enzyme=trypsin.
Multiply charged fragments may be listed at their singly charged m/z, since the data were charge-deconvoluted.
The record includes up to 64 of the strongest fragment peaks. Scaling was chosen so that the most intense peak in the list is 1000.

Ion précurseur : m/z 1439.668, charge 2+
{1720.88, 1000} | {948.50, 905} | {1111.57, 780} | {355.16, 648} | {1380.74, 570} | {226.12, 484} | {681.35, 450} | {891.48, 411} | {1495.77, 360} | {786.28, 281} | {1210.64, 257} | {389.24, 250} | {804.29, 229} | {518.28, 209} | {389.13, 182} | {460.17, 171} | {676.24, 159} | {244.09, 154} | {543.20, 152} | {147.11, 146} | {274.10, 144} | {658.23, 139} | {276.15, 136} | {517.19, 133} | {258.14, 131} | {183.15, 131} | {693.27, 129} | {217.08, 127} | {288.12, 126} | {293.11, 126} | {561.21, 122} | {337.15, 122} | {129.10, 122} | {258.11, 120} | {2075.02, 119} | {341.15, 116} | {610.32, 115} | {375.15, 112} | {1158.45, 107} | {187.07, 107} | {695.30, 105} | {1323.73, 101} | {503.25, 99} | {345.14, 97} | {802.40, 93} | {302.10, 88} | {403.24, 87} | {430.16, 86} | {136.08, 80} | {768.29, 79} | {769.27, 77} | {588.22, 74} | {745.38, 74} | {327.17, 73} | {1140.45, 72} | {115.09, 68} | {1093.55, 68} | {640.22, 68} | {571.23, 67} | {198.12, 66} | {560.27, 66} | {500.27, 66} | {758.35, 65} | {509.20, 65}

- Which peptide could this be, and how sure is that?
  TDASGEDQPQEPQN[+0.9840]GLVYGPIYELEK
Est. probability: 99%

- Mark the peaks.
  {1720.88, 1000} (y15) | {948.50, 905} (y8) | {1111.57, 780} (y9) | {355.16, 648} (internal PQE) | {1380.74, 570} (y12) | {226.12, 484} (internal QP) | {681.35, 450} (y5) | {891.48, 411} (y7) | {1495.77, 360} (y13) | {786.28, 281} (b8-H2O) | {1210.64, 257} (y10) | {389.24, 250} (y3) | {804.29, 229} (b8) | {518.28, 209} (y4) | {389.13, 182} (internal SGED) | {460.17, 171} (none) | {676.24, 159} (b7) | {244.09, 154} (internal DQ) | {543.20, 152} (b6-H2O) | {147.11, 146} (y1) | {274.10, 144} (internal DAS) | {658.23, 139} (b7-H2O) | {276.15, 136} (y2) | {517.19, 133} (none) | {258.14, 131} (y2-H2O) | {183.15, 131} (none) | {693.27, 129} (none) | {217.08, 127} (b2) | {288.12, 126} (b3) | {293.11, 126} (internal YE) | {561.21, 122} (b6) | {337.15, 122} (internal PQE-H2O) | {129.10, 122} (y1-H2O) | {258.11, 120} (internal QE) | {2075.02, 119} (y18) | {341.15, 116} (internal DQP) | {610.32, 115} (internal PQN[+0.9840]GLV) | {375.15, 112} (b4) | {1158.45, 107} (b11) | {187.07, 107} (internal DA) | {695.30, 105} (internal PQEPQN[+0.9840]) | {1323.73, 101} (y11) | {503.25, 99} (internal PIYE) | {345.14, 97} (internal ASGE) | {802.40, 93} (none) | {302.10, 88} (internal GED) | {403.24, 87} (none) | {430.16, 86} (internal GEDQ) | {136.08, 80} (imm(Y)) | {768.29, 79} (none) | {769.27, 77} (none) | {588.22, 74} (none) | {745.38, 74} (none) | {327.17, 73} (none) | {1140.45, 72} (b11-H2O) | {115.09, 68} (none) | {1093.55, 68} (y9-H2O) | {640.22, 68} (none) | {571.23, 67} (none) | {198.12, 66} (internal QP-CO) | {560.27, 66} (none) | {500.27, 66} (y4-H2O) | {758.35, 65} (none) | {509.20, 65} (none)

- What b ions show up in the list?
  b2, b3, b4, b6, b7, b8 and b11.